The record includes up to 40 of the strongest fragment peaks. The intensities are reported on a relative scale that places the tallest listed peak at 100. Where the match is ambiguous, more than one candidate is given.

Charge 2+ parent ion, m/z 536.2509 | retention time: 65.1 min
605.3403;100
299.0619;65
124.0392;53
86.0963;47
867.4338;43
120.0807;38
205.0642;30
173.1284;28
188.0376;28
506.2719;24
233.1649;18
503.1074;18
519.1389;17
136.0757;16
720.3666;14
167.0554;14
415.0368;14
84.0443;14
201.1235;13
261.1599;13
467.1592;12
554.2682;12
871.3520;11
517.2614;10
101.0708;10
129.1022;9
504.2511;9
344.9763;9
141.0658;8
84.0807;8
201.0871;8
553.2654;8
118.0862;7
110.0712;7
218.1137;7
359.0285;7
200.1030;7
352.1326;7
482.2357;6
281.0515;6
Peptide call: GM[Oxidation]FDPSFRV
Assignment confidence: very strong, 99%
Next best: none close
Modifications: oxidation on M2
Chemical formula: C48H70N12O14S
Calculated mass: 1070.4855 Da
Precursor mass error: +1.6 ppm
Bonds covered: 4 of 8
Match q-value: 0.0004
Source protein: NEDD4-binding protein 1 (N4BP1, O75113)
Position in protein: 791-799
Organism: Homo sapiens
Measured neutral mass: 1070.487 Da
Order not shown by the fragments: G1-M2, P5-R8
Explained peaks: 118.0862 -> y1+; 120.0807 -> imm F; 141.0658 -> b2-CH4SO+; 205.0642 -> b2+; 352.1326 -> b3+; 467.1592 -> b4+; 504.2511 -> p-CH4SO++; 605.3403 -> y5+; 720.3666 -> y6+; 867.4338 -> y7+

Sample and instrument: Sample: Homo sapiens. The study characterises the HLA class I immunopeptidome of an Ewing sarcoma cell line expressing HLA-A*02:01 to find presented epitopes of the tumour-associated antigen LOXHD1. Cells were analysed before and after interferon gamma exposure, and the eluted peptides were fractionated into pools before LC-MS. The sample: run type: fraction series; strain: SK-N-MC expressing HLA-A*02:01; material: cells; health: Ewing sarcoma; treatment: interferon gamma; dose: 100 IU/mL; time: 24 h; extract: HLA class I peptides (bb7.2 immunoprecipitation); fraction: 7. Digestion enzyme: none used. Precursors were fragmented using HCD; instrument: Orbitrap Fusion.